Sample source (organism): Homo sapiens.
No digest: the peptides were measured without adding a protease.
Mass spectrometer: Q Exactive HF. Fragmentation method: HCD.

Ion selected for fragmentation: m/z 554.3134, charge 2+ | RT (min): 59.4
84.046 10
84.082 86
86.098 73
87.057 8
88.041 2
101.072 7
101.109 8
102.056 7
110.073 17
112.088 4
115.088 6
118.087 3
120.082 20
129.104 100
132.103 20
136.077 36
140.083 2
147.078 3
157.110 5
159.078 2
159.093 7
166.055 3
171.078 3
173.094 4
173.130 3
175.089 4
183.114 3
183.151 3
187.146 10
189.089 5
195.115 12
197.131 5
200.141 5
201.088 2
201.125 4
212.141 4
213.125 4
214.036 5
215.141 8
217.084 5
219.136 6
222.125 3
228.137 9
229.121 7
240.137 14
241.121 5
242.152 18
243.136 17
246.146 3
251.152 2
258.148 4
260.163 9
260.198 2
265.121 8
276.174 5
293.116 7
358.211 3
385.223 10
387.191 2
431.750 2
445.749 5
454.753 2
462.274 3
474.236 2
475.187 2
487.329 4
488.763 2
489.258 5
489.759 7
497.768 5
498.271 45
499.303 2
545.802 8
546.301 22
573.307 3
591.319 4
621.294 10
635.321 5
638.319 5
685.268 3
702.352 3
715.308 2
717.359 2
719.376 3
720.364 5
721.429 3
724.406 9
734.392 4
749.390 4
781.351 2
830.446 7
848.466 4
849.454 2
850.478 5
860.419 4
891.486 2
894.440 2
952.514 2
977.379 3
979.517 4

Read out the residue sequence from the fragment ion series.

From precursor m/z 554.3134 and charge 2+, the neutral mass comes to 1106.612 Da.

We read the y series from the C-terminus, starting from water plus a proton (19.018):
y1 132.103: +113.085 = L/I
y2 260.163: +128.060 = Q
y4 487.329: +227.166 = a gap that fits K + V (order open)
y6 721.429: +234.100 = a gap that fits A + Y, or F + S, or H + P (order open)
y7 850.478: +129.049 = E
y8 979.517: +129.039 = E
Delta (MH+ - last y): 128.10 = K

We read the b series from the N-terminus, starting from a proton (1.007):
b2 258.148: +257.141 = a gap that fits E + K, or R + T (order open)
b3 387.191: +129.043 = E
b5 621.294: +234.103 = a gap that fits A + Y, or F + S, or H + P (order open)
b6 749.390: +128.096 = K
b7 848.466: +99.076 = V
From: last b ion; to: whole peptide (MH+ - H2O); difference: 241.14 = a gap that fits L/I + Q (order open)

That gives KEE(234.103 Da)KVQL; these steps do not settle the rest. I and L are not distinguished.

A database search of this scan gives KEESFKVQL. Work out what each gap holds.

234.103 Da is SF, whose residues add up to 234.100.
Its calculated mass is 1106.597 Da, and the precursor gives 1106.612.

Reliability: confident
Peak annotations: 84.08 = Imm-K-NH3, 86.10 = Imm-L/I, 132.10 = y1, 120.08 = Imm-F, 242.15 = y2-H2O, 243.14 = y2-NH3, 240.14 = b2-H2O, 621.29 = b5, 84.05 = Imm-E-H2O, 260.16 = y2, 545.80 = precursor-NH3(2+), 101.11 = a1, 101.07 = Imm-Q, 102.06 = Imm-E, 830.45 = b7-H2O, 241.12 = b2-NH3, 850.48 = y7, 848.47 = b7, 258.15 = b2, 979.52 = y8, 749.39 = b6, 487.33 = y4, 462.27 = internal-SFKV, 721.43 = y6, 488.76 = b8(2+), 387.19 = b3